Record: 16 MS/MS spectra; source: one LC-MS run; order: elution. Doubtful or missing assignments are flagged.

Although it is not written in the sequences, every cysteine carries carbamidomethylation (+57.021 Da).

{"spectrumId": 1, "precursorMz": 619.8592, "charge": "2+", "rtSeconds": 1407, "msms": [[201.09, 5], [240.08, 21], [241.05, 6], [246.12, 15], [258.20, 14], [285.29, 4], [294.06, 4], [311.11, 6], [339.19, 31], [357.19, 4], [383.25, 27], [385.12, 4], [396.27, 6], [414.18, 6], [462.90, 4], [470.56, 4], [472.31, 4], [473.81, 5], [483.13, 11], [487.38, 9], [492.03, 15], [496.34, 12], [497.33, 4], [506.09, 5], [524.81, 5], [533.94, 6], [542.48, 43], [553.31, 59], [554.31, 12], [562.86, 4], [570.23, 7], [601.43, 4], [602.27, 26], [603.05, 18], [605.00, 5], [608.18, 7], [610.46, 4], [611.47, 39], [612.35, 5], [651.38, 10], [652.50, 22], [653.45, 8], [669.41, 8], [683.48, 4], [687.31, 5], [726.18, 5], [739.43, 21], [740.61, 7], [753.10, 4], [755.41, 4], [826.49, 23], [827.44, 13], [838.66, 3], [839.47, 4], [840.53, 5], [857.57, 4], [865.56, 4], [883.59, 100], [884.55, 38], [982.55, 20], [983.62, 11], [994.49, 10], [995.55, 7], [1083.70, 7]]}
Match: no reliable match

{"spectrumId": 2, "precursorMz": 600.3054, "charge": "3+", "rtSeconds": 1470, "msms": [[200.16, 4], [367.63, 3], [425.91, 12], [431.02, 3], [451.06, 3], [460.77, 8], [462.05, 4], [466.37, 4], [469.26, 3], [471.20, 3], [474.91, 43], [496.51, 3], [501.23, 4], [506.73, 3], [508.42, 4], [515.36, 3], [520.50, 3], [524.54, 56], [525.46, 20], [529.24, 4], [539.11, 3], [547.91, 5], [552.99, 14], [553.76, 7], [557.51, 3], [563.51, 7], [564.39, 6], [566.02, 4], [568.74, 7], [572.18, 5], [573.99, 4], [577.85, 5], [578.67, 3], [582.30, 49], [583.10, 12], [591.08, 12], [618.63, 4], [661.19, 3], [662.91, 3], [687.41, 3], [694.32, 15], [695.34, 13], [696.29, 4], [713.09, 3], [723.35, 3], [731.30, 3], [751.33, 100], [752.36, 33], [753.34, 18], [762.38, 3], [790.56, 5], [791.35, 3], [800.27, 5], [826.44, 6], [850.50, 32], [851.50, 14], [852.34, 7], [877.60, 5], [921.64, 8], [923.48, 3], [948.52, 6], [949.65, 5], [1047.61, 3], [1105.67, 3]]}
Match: AKHPAMQLAVGGCMAQK via the M+1 peak
Probability correct: 0.90
Peak annotations:
- y7, 751.33
- b10²⁺, 524.54
- b9²⁺, 474.91
- y7 13C, 752.36
- y8, 850.50
- y6, 694.32
- y8 13C, 851.50
- b11²⁺, 552.99
- y8²⁺, 425.91
- y9, 921.64
- b9, 948.52
- b16²⁺, 826.44
- b9 13C, 949.65
- b8, 877.60
- b2, 200.16
- b15²⁺, 762.38
- y14²⁺, 731.30
- b10, 1047.61

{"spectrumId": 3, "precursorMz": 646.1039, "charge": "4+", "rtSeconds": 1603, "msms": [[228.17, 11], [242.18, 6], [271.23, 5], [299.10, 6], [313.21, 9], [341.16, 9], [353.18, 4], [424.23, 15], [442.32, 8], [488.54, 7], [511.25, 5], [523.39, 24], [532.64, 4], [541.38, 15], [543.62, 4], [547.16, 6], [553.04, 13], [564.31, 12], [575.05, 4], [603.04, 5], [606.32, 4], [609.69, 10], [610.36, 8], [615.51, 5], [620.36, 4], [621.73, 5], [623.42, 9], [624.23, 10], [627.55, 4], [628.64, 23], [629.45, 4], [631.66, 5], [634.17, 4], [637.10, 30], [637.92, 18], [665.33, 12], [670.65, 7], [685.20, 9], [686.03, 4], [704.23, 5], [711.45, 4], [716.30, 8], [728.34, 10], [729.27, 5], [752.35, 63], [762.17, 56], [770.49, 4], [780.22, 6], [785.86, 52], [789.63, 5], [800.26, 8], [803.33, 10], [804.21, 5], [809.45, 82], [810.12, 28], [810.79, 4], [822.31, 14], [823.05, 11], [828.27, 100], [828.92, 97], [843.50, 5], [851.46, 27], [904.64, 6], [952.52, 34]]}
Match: unidentified

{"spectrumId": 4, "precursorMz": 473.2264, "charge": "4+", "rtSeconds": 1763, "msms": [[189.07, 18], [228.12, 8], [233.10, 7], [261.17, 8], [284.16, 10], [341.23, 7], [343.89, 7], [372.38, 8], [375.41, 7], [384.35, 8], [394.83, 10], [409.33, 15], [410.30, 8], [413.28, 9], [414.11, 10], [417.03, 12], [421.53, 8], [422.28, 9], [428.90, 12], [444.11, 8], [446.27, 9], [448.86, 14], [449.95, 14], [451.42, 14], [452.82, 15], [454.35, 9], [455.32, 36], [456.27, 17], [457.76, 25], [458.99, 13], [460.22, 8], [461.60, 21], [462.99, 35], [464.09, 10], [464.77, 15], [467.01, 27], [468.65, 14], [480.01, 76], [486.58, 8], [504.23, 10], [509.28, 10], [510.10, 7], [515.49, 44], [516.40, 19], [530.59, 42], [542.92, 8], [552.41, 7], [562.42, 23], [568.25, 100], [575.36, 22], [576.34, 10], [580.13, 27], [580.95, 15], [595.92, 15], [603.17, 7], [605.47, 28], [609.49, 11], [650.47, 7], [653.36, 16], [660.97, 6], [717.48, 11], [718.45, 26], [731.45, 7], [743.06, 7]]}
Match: STLMHCMAGLDRPTSGR
Probability correct: 0.95
Precursor mass error: +3.1 ppm
Peak annotations:
- y15³⁺, 568.25
- y9²⁺, 480.01
- y10²⁺, 515.49
- y14³⁺, 530.59
- b8²⁺, 467.01
- b2, 189.07
- y8²⁺, 451.42
- b11²⁺, 609.49
- b3-H2O, 284.16
- y12²⁺, 660.97

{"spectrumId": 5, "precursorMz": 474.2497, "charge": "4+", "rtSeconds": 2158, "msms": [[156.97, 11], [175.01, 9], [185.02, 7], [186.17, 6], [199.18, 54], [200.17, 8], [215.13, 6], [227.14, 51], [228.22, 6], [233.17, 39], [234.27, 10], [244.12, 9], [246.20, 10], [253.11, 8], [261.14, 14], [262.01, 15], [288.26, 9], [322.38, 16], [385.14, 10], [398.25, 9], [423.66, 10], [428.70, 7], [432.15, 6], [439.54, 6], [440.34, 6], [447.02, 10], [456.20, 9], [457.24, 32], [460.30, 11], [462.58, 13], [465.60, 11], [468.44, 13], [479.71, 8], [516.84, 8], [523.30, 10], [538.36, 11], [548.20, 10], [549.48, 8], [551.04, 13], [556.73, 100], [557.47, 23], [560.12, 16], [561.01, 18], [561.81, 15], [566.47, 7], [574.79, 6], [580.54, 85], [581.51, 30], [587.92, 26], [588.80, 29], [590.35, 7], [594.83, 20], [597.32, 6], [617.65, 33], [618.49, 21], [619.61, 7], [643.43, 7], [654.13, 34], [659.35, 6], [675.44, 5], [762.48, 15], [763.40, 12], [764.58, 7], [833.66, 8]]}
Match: no peptide assigned

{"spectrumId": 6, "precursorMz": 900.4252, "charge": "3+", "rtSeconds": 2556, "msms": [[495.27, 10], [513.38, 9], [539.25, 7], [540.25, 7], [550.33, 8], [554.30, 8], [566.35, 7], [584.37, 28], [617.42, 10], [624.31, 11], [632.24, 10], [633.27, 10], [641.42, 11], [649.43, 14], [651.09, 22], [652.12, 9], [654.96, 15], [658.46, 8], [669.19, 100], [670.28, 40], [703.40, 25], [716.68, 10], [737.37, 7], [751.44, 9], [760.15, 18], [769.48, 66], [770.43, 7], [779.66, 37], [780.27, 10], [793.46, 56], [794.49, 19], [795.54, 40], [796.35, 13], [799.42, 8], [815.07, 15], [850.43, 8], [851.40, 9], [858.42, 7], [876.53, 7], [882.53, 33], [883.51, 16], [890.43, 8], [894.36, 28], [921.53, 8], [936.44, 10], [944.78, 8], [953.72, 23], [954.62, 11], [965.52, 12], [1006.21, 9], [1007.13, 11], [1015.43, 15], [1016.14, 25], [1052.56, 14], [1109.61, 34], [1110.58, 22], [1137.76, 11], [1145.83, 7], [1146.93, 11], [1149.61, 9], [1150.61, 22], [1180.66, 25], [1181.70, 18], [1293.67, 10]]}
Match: no peptide assigned

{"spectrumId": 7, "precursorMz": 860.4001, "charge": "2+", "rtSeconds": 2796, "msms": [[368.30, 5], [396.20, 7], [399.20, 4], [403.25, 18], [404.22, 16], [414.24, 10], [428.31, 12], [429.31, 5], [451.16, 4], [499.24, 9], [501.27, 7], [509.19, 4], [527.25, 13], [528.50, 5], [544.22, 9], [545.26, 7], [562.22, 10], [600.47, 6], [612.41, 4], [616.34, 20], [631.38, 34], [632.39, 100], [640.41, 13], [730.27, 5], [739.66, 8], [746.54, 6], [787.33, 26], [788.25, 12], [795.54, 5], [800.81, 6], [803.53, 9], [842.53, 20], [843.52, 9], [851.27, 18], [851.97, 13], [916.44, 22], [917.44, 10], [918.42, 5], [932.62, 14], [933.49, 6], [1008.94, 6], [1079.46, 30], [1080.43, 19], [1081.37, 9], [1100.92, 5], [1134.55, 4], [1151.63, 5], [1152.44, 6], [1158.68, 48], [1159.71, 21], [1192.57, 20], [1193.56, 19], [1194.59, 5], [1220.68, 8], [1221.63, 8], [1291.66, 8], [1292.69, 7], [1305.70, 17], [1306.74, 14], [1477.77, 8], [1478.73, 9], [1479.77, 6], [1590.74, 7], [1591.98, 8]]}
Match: GDGNSMPTCAEVIAAAR
Probability correct: 0.75
Peak annotations:
- y11, 1158.68
- a7, 631.38
- y11 13C, 1159.71
- parent-H2O²⁺, 851.27
- a5, 403.25
- b5-NH3, 414.24
- b6, 562.22
- b6-H2O, 544.22
- y5, 501.27
- y6, 600.47

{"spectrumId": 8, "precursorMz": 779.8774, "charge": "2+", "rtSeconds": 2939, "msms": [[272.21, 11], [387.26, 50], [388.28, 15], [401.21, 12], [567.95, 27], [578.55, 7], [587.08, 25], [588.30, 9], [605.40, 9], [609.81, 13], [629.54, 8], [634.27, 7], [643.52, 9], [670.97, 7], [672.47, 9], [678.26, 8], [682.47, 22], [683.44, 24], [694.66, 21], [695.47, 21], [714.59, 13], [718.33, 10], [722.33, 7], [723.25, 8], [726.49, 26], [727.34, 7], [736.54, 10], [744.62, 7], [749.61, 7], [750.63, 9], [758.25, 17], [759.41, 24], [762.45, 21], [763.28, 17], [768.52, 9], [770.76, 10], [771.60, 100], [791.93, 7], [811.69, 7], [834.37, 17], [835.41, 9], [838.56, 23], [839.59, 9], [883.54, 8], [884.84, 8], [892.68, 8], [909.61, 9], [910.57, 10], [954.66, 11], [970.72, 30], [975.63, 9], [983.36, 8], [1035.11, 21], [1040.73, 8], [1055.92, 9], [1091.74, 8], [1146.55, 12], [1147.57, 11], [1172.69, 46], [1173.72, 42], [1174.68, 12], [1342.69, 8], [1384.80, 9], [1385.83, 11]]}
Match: unknown

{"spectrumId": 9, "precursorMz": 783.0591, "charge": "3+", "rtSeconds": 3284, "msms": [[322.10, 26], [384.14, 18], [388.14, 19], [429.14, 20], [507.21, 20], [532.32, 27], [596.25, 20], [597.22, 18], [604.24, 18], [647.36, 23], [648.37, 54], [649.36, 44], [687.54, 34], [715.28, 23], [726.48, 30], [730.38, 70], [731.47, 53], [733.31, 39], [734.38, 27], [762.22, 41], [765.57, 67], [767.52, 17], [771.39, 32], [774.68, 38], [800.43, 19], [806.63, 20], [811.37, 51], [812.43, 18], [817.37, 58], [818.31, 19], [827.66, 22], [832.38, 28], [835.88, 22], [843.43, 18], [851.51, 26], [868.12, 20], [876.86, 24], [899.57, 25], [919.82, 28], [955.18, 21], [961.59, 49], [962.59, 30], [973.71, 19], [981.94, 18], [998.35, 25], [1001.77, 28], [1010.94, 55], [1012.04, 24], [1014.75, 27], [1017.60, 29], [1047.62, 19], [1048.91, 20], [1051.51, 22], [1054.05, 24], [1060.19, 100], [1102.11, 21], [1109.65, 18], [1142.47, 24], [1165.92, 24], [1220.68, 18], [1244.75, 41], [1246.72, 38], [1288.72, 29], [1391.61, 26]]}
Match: (-17.03)-QEALHHTGVGALSEQRAMTTAR
Probability correct: 0.40
Peak annotations:
- y15²⁺, 774.68
- b15²⁺, 771.39
- y9²⁺, 532.32
- y13, 1391.61
- y20²⁺, 1054.05
- b20²⁺, 1051.51
- y7, 806.63
- b13³⁺ or b8²⁺, 429.14
- y17³⁺, 596.25
- b10²⁺, 507.21
- b7, 800.43

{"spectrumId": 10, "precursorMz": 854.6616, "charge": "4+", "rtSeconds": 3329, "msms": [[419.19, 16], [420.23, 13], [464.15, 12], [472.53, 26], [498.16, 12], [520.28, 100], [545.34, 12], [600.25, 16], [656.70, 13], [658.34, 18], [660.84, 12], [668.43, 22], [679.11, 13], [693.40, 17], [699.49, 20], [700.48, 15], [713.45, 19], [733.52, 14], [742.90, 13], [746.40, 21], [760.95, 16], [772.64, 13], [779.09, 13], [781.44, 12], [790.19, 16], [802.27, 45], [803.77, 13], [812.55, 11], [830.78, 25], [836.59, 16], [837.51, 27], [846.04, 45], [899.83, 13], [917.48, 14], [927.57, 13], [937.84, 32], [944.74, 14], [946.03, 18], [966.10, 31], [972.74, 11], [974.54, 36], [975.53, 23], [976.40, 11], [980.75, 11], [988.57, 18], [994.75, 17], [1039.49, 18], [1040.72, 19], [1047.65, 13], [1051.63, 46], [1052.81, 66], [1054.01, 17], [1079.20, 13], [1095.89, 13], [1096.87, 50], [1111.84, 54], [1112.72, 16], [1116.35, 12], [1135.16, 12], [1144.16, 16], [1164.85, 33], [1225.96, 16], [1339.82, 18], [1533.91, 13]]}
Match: no confident match

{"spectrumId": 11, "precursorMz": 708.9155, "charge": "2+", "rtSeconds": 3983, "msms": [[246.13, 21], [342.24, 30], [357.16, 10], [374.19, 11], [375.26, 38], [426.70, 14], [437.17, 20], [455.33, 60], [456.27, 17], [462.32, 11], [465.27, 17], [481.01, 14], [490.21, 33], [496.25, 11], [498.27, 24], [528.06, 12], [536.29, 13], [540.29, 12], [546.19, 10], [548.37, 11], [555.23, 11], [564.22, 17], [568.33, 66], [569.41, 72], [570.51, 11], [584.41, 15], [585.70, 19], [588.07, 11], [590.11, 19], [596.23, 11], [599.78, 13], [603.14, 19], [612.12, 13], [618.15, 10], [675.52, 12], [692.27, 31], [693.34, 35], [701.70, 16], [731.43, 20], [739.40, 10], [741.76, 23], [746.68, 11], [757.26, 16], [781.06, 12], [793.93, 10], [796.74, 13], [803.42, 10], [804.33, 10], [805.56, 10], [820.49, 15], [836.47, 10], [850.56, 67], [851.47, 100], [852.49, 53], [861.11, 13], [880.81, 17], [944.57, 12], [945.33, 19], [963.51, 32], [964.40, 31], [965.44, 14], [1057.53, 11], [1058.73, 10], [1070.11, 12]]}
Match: no peptide assigned

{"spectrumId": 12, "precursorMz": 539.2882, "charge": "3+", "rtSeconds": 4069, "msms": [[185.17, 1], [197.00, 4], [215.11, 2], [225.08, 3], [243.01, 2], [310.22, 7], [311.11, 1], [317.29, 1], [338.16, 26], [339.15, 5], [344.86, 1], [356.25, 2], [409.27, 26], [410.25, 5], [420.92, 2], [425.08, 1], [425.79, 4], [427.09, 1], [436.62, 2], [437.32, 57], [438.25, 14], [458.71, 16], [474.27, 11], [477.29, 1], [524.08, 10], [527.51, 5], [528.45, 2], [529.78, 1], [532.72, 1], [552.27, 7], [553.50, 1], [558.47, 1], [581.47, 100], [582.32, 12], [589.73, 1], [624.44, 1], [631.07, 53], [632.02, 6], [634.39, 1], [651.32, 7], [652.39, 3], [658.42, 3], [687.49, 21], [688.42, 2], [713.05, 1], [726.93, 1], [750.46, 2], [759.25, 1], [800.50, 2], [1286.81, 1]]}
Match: ELLVDVVQDLAHHQ
Probability correct: 0.98
Precursor mass error: +3.8 ppm
Peak annotations:
- y10²⁺, 581.47
- b4-H2O, 437.32
- y11²⁺, 631.07
- b3-H2O, 338.16
- y12²⁺, 687.49
- y12³⁺, 458.71
- b4-H2O 13C, 438.25
- y8²⁺ or y4-H2O, 474.27
- y9²⁺, 524.08
- b6-H2O, 651.32
- b5-H2O, 552.27
- b6-H2O 13C, 652.39
- b2-H2O, 225.08
- b2, 243.01
- b3, 356.25
- a2, 215.11
- b7-H2O, 750.46

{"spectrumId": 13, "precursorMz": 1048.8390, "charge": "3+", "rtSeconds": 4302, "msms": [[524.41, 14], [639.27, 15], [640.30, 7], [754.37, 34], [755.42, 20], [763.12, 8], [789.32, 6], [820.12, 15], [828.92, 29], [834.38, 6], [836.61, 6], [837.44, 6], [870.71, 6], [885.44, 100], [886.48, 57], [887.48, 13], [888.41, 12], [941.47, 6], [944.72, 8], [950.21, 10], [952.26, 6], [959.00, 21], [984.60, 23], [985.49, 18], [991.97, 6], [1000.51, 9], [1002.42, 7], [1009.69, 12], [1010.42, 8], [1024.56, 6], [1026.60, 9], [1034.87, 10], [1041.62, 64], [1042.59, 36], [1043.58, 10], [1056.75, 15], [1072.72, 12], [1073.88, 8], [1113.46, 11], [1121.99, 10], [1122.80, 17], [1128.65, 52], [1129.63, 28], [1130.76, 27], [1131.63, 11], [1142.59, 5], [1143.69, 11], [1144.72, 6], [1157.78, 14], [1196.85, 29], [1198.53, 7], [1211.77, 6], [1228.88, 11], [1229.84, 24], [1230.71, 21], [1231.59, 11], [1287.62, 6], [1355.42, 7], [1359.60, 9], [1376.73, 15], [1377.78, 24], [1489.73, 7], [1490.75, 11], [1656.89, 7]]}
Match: ILFGTQAHNCPPTFALFTSGVMDDSYVR
Probability correct: 0.90
Precursor mass error: +3.4 ppm
Peak annotations:
- y7, 885.44
- y9, 1041.62
- y7 13C, 886.48
- y10, 1128.65
- y9 13C, 1042.59
- y6, 754.37
- y10 13C, 1129.63
- y8, 984.60
- y6 13C, 755.42
- y8 13C, 985.49
- y12, 1376.73
- y4, 524.41
- y17-H2O²⁺, 944.72
- y13, 1489.73
- y18²⁺, 1002.42
- y9-NH3, 1024.56
- b10, 1142.59

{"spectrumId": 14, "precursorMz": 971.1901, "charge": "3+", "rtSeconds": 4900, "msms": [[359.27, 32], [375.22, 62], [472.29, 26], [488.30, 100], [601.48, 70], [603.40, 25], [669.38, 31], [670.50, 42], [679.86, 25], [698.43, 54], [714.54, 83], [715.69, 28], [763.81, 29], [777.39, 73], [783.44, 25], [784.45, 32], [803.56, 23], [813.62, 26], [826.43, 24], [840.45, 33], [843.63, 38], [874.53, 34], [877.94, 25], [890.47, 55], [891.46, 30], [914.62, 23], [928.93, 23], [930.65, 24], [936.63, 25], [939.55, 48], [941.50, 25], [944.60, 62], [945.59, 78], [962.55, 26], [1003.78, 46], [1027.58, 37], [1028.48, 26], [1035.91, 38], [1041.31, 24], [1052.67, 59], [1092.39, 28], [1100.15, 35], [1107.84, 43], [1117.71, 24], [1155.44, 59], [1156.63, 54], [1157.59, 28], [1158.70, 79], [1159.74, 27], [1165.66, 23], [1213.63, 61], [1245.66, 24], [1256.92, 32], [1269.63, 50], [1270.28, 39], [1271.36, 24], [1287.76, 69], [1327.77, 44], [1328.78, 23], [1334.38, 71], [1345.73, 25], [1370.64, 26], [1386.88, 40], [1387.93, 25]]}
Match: IEGVQHEFSTIEGVVEDVTEIILNLK
Probability correct: 0.85
Precursor mass error: +8.9 ppm
Peak annotations:
- b13²⁺, 714.54
- b23²⁺, 1269.63
- b19²⁺, 1035.91
- b9, 1027.58
- b20²⁺, 1100.15
- b14²⁺, 763.81
- y8²⁺, 472.29
- b15²⁺, 813.62
- b12, 1370.64
- b9 13C, 1028.48
- b16²⁺, 877.94

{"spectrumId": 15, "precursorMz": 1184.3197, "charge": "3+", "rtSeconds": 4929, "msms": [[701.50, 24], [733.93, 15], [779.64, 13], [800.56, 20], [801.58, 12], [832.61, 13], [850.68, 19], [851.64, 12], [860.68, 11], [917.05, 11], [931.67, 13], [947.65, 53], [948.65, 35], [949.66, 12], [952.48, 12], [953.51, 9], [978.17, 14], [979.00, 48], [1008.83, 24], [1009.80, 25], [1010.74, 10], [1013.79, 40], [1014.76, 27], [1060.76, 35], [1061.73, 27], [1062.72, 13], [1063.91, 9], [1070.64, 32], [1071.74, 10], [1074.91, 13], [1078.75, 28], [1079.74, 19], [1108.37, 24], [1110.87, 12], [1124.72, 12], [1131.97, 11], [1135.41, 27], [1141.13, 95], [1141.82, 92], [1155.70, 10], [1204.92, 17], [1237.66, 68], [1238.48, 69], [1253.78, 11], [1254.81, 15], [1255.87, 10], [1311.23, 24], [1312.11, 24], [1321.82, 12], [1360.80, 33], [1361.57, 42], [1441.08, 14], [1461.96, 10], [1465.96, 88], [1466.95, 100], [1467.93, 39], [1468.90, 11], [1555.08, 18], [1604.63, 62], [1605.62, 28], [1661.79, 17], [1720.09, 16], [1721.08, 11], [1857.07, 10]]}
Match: LVIPQDLAYGPQGIPGVIAGGETLIFVCDLVNVI
Probability correct: 0.90
Precursor mass error: +6.1 ppm
Peak annotations:
- b14 13C, 1466.95
- b14, 1465.96
- b25²⁺, 1237.66
- b9, 1013.79
- b10, 1070.64
- y9, 1078.75
- b9 13C, 1014.76
- b8, 850.68
- y9 13C, 1079.74
- y16, 1720.09
- b7, 779.64
- y8, 931.67
- y7, 832.61
- b19²⁺, 952.48
- b8 13C, 851.64
- y16 13C, 1721.08
- b10 13C, 1071.74

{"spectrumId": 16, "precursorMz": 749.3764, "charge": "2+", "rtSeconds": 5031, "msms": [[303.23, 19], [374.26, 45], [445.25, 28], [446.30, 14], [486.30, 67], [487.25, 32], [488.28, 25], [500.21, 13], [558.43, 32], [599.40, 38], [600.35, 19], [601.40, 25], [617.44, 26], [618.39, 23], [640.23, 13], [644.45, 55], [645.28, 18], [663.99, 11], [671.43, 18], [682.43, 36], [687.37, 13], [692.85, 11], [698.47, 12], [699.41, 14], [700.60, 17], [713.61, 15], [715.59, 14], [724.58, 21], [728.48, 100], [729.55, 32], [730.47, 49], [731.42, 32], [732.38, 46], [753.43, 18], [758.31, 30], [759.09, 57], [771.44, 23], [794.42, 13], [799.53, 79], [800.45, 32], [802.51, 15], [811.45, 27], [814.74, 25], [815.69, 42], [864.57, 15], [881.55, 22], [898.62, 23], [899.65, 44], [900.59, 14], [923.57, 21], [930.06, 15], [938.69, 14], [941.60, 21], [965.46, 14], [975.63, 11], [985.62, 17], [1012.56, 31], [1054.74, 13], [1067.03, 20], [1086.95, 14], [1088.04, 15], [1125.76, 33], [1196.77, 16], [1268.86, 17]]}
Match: unassigned

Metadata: Taxonomy: Cutibacterium granulosum DSM 20700. The protein sample was treated with trypsin for digestion. Instrument used: Orbitrap Fusion Lumos. Fragmentation used: CID. The fragment scans are low resolution (about ±0.5 m/z).